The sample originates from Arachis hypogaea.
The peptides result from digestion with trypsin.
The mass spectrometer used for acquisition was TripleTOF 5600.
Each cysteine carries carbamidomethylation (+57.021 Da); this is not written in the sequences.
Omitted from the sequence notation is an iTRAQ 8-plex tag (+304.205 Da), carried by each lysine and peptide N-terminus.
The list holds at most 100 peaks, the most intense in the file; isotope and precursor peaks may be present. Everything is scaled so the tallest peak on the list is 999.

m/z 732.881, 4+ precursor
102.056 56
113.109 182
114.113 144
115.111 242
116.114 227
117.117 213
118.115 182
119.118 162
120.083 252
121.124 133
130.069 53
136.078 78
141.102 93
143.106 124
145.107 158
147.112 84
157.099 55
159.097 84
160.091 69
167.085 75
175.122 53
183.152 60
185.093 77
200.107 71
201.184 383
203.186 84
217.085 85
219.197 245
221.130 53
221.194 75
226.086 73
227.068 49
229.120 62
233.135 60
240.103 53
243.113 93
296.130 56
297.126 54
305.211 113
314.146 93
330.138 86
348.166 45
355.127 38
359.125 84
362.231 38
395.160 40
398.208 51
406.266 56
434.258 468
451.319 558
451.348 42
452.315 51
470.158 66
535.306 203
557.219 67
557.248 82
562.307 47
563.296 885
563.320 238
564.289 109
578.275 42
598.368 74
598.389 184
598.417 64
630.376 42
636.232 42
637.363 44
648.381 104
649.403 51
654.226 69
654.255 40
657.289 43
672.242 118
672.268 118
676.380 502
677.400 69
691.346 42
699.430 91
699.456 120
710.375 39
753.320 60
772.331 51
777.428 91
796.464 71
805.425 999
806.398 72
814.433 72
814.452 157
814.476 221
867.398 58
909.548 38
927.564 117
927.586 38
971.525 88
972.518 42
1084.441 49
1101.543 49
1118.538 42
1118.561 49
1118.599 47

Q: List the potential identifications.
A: EEIEPSEQDDVAQNLLDTFK (confidence 0.99)

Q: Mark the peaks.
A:
imm. E 102.056
reporter ion 113.109
reporter ion 114.113
reporter ion 115.111
reporter ion 116.114
reporter ion 117.117
reporter ion 118.115
reporter ion 119.118
internal PS-28 157.099
internal PS 185.093
internal LD 229.120
whole tag 305.211
internal AQN 314.146
a1 406.266
b1 434.258
y1 451.319
a2 535.306
internal PSEQD 557.219
b2 563.296
y2 598.389
a3 648.381
b3 676.380
y9^2 677.400
y3 699.430
a4 777.428
y4-18 796.464
b4 805.425
y4 814.452
y5-18 909.548
y5 927.564
b7 1118.561

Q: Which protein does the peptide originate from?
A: alpha,alpha-trehalose-phosphate synthase (UDP-forming) (DS421_19g672170, A0A6B9VFY2), residues 111 to 130; number of other genes with the same peptide: 2.

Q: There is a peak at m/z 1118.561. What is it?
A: m/z 1118.561 is assigned as b7, that is, the first 7 residues (EEIEPSE), charge 1+.

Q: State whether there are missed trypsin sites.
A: None.

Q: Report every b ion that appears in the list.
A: b1, b2, b3, b4 and b7.